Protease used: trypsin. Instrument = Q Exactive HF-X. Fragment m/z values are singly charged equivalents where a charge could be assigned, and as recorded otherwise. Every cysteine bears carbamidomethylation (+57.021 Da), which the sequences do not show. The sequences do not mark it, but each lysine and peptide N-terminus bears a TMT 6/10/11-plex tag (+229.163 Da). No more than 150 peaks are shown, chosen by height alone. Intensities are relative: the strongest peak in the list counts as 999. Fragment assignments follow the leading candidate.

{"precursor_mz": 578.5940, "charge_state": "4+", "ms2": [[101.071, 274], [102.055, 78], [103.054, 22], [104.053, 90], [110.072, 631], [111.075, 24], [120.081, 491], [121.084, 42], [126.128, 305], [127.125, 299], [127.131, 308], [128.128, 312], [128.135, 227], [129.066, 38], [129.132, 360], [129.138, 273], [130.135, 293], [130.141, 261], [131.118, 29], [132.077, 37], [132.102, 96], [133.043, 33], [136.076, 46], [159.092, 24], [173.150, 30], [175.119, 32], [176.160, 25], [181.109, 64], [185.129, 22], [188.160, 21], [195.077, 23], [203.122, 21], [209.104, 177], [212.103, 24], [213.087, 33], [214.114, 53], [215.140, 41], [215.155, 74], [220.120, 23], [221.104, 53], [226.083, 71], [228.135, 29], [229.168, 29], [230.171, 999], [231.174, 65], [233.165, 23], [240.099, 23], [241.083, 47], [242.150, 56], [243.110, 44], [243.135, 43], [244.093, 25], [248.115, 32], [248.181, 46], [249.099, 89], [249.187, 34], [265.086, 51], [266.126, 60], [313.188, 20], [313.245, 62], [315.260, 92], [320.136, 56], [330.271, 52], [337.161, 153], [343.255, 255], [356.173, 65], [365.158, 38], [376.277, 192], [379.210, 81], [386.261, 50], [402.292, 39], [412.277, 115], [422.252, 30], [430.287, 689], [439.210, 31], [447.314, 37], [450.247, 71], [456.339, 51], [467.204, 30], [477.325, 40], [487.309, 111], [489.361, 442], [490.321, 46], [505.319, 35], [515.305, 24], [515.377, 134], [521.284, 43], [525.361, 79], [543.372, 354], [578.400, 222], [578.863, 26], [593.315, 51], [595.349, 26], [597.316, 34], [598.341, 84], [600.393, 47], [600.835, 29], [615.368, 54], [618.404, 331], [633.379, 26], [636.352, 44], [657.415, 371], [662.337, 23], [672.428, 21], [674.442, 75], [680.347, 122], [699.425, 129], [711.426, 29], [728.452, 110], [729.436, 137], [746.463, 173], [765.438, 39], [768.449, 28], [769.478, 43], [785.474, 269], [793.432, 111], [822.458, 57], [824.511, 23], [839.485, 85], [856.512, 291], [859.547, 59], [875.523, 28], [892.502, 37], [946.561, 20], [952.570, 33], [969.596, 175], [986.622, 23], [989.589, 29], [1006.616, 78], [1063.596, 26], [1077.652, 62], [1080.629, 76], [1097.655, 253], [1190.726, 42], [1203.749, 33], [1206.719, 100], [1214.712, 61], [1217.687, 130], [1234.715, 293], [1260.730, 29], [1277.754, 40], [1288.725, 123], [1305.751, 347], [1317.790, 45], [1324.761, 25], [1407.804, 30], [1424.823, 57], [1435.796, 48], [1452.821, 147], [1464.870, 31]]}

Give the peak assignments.
101.071: Q immonium
102.055: E immonium
110.072: H immonium
111.075: H immonium isotope
120.081: F immonium
121.084: F immonium isotope
126.128: reporter ion
127.125: reporter ion
127.131: reporter ion
128.128: reporter ion
128.135: reporter ion
129.132: reporter ion
129.138: reporter ion
130.135: reporter ion
130.141: reporter ion
132.102: y1
181.109: internal HA-CO
185.129: internal AL
209.104: internal HA
228.135: internal IN
230.171: whole tag
231.174: whole tag isotope
242.150: internal LQ
243.110: internal NQ
266.126: internal QH
313.188: internal QAL
315.260: a1
337.161: internal QHA
343.255: b1
356.173: internal HAF
379.210: internal LQH
402.292: a2
412.277: b2-H2O
430.287: b2
450.247: internal ALQH
487.309: internal EK
489.361: y2
515.377: a3
525.361: b3-H2O
543.372: b3
600.393: y3-H2O
615.368: internal QEK
618.404: y3
657.415: b4
728.452: y4-H2O
729.436: y4-NH3
746.463: y4
768.449: b5-NH3
785.474: b5
839.485: b6-NH3
856.512: b6
859.547: y5
952.570: b7-NH3
969.596: b7
989.589: y6-NH3
1006.616: y6
1077.652: y7
1080.629: b8-NH3
1097.655: b8
1206.719: a9
1214.712: y8
1217.687: b9-NH3
1234.715: b9
1277.754: a10
1288.725: b10-NH3
1305.751: b10
1324.761: y9-H2O
1424.823: a11
1435.796: b11-NH3
1452.821: b11

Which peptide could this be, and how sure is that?
1. ISINQALQHAFIQEKI (prob. 99%)

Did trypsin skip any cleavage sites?
1; cleavage was missed after K15.

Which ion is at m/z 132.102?
The signal at m/z 132.102 corresponds to y1, namely the last residue (I), charge 1+.